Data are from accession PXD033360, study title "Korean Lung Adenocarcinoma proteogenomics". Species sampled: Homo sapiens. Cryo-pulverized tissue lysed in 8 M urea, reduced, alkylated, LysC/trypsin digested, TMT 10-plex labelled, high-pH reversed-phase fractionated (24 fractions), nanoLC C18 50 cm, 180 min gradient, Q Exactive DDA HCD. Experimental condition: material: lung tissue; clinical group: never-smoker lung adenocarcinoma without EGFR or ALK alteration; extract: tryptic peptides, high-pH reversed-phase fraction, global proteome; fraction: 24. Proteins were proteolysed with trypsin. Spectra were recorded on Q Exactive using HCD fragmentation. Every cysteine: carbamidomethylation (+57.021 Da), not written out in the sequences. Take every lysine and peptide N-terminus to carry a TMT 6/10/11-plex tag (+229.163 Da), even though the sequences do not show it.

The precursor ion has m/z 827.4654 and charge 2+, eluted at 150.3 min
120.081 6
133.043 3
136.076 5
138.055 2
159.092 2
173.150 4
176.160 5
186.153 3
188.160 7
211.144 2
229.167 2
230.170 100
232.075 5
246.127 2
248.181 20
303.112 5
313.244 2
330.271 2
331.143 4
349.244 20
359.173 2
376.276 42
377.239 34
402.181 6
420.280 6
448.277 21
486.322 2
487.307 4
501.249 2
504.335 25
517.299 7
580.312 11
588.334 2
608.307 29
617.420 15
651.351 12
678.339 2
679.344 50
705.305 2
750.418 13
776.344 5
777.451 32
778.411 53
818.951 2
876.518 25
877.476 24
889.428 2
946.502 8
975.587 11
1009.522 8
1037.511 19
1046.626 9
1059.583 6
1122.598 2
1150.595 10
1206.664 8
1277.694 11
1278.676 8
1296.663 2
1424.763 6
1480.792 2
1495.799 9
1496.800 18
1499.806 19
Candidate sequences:
#1 FACAVVCIQK (confidence 0.99)
Modified residues: only the fixed ones; Chemical formula: C68[13C]8H126N16[15N]2O18S2; Monoisotopic mass: 1652.9148 Da; Precursor mass error: +0.9 ppm; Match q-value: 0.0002; From protein: ATP-binding cassette sub-family E member 1 (ABCE1, P61221); Location: 225-234; Species: Homo sapiens; Neutral mass: 1652.916 Da; Residues the ladder does not order: none
Peaks accounted for:
m/z 376.276: y1
m/z 504.335: y2
m/z 617.420: y3
m/z 777.451: y4
m/z 876.518: y5
m/z 975.587: y6
m/z 1046.626: y7
m/z 1206.664: y8
m/z 1277.694: y9
m/z 377.239: b1
m/z 448.277: b2
m/z 608.307: b3
m/z 679.344: b4
m/z 778.411: b5
m/z 877.476: b6
m/z 1037.511: b7
m/z 1150.595: b8
m/z 486.322: y2-H2O
m/z 487.307: y2-NH3
m/z 349.244: a1
m/z 420.280: a2
m/z 580.312: a3
m/z 651.351: a4
m/z 750.418: a5
m/z 1009.522: a7
m/z 1122.598: a8
m/z 818.951: precursor-NH3(2+)
m/z 232.075: int(AC)
m/z 303.112: int(ACA)
m/z 331.143: int(CAV)
m/z 359.173: int(VVC)
m/z 402.181: int(CIQ)
m/z 501.249: int(VCIQ)
m/z 120.081: F immonium
m/z 133.043: C(cam) immonium
m/z 230.170: whole tag